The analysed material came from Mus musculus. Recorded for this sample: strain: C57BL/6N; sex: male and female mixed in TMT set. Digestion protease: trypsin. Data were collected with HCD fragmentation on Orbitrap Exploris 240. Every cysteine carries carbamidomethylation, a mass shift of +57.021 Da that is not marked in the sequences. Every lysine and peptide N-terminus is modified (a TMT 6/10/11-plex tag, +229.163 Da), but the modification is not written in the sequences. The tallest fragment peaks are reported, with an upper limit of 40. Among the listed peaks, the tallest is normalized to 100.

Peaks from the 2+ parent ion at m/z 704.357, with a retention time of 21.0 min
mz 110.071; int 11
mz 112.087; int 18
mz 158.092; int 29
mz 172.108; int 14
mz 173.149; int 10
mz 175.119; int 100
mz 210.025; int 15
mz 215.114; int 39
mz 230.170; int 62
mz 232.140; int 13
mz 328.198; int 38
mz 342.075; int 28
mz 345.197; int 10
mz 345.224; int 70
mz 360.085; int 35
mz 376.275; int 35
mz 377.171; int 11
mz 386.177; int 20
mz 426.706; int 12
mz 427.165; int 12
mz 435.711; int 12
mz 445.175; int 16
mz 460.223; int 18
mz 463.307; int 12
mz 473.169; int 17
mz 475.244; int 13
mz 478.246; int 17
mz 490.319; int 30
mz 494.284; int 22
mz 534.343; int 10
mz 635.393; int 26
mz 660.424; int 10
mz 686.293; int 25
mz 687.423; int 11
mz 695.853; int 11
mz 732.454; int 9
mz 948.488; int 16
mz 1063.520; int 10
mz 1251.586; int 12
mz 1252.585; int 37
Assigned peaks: 175.119 y(1), 230.170 intact tag, 158.092 y(1)-17, 386.177 b(5)^2, 460.223 b(2), 112.087 R-17 immonium, 948.488 y(8), 426.706 b(6)-18^2, 435.711 b(6)^2, 377.171 b(5)-18^2, 110.071 H immonium, 1063.520 y(9), 345.197 b(1)
Proposed sequence: DDSHSVVYTR [0.99]
Elemental formula: C57[13C]4H95N16[15N]O21 | Monoisotopic mass: 1406.6993 Da | Bond coverage: 5 of 9 | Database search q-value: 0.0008 | Protein match: Amino acid transporter heavy chain SLC3A1 (Slc3a1, Q91WV7) | Position in protein: 574-583 | Taxon: Mus musculus | Precursor neutral mass: 1406.699 Da | Stretches of unproven order: S3-S5, V7-T9